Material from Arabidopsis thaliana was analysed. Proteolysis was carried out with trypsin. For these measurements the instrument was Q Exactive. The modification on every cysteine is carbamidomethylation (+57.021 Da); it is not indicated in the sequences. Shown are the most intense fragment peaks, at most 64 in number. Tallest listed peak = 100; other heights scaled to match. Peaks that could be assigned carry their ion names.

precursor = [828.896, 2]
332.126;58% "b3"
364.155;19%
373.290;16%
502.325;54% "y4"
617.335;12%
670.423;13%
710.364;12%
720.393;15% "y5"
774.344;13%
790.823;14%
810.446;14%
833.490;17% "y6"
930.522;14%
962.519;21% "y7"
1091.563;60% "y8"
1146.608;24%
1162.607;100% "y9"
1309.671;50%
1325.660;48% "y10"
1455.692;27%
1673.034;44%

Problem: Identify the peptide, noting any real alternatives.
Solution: {"MAEYAEELW(diox)ELLK": "90%"}

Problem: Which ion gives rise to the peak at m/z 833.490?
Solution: The ion observed at m/z 833.490 is y6. It represents the last 6 residues (LWELLK), charge 1+.